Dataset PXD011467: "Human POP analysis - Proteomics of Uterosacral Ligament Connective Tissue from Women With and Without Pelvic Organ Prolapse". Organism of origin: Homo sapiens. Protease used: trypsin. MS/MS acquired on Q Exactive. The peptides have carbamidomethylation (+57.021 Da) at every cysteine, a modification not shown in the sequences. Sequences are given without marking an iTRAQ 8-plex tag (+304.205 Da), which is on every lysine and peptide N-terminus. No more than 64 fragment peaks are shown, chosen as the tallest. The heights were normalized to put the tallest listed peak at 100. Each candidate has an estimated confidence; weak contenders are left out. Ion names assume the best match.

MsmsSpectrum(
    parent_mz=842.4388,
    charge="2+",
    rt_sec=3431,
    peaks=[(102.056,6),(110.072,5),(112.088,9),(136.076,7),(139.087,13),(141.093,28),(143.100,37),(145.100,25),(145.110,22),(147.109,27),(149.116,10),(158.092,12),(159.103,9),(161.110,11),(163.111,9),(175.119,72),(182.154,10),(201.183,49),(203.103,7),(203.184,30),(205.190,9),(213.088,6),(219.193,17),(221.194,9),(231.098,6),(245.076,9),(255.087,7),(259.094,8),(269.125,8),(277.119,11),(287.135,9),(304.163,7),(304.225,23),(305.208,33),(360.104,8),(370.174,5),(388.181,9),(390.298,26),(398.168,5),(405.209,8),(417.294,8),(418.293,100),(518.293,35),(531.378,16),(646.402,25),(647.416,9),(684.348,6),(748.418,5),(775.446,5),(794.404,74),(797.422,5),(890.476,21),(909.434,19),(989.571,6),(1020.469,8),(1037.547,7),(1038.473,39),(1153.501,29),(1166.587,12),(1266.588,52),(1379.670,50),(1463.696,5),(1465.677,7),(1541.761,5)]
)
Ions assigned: 175.119 (y1 +R); 304.163 (y2 +E); 405.209 (y3 +T); 518.293 (y4 +L); 794.404 (y6 +FE); 909.434 (y7 +D); 1038.473 (y8 +E); 1153.501 (y9 +D); 1266.588 (y10 +I); 418.293 (b1 +I); 531.378 (b2 +I); 646.402 (b3 +D); 775.446 (b4 +E); 890.476 (b5 +D); 1037.547 (b6 +F); 1166.587 (b7 +E); 158.092 (y1-NH3); 287.135 (y2-NH3); 388.181 (y3-NH3); 1020.469 (y8-H2O); 390.298 (a1); 203.103 (TE-CO internal); 213.088 (TE-H2O internal); 231.098 (TE internal); 245.076 (DE internal); 277.119 (FE internal); 360.104 (DED internal); 102.056 (immonium E); 112.088 (immonium R-NH3)
Match: IIDEDFELTER
Assignment confidence: 99%
PTMs: only the fixed ones
Molecular formula: C67[13C]7H118N17[15N]O26
Theoretical neutral mass: 1682.8670 Da
Precursor error: -2.3 ppm
Share of listed intensity explained: 55%
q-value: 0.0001
From protein: Myosin light chain kinase, smooth muscle (MYLK, Q15746)
Residues: 1550-1560
Protein's organism: Homo sapiens
Order taken from the database: none